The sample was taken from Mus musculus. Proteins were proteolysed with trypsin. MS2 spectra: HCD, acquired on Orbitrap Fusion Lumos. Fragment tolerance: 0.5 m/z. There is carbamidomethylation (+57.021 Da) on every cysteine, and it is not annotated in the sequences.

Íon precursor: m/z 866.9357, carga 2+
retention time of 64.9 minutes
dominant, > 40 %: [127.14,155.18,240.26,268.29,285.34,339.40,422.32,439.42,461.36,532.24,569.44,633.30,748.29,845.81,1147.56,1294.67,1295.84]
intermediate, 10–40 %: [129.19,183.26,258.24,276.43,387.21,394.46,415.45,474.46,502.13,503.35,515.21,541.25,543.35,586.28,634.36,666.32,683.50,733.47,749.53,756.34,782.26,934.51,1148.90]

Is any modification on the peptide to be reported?
Yes, carbamylation on K4.

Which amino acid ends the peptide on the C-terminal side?
That is lysine (K).

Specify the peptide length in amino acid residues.
The peptide is 15 residues long.

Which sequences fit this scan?
GPIK(carb)FNVWDTAGQEK - very likely, 90%

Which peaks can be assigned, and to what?
127.14 = a2, 129.19 = y1-H2O, 155.18 = b2, 240.26 = a3, 258.24 = y2-H2O, 268.29 = b3, 276.43 = y2, 387.21 = y3-NH3, 422.32 = b4-NH3, 439.42 = b4, 461.36 = y4, 515.21 = y5-NH3, 532.24 = y5, 569.44 = b5-NH3, 586.28 = b5, 633.30 = y6, 634.36 = y6 M+1, 683.50 = b6-NH3, 733.47 = y12 2+, 748.29 = y7, 934.51 = y8, 1147.56 = y10, 1294.67 = y11, 1295.84 = y11 M+1

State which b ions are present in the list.
b2, b3, b4 and b5.

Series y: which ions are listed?
y2, y4, y5, y6, y7, y8, y10, y11 and y12.

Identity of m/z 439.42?
m/z 439.42 = b4; the first 4 residues (GPIK), charge 1+.

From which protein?
GTP-binding nuclear protein Ran, testis-specific isoform (Rasl2-9, Q61820), residues 57 to 71 (shared; other genes: 2).